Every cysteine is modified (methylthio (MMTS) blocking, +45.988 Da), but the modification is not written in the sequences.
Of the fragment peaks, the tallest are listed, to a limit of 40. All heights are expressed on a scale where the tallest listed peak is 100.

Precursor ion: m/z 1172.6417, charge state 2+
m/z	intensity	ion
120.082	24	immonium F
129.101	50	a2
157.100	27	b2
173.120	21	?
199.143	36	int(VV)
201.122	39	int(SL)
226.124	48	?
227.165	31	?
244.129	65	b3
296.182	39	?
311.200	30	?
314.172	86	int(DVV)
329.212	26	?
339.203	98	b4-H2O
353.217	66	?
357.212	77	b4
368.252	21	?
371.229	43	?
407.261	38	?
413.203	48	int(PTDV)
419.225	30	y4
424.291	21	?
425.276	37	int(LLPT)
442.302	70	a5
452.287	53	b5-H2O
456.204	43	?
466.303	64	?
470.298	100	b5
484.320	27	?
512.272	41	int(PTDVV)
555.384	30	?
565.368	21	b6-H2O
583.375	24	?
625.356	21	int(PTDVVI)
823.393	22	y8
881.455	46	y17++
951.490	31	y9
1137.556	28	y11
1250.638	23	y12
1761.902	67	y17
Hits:
* GVSLLLPTDVVIADKFAADANSK (prob. 90%)
Modified residues: none
Calculated mass: 2343.2686 Da
Precursor neutral mass: 2343.269 Da

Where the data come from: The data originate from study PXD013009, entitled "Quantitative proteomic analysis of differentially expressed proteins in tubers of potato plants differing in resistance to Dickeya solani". Sample source (organism): Solanum tuberosum. The sample: material: tuber tissue. The protease here was trypsin. The spectra were recorded on Q Exactive.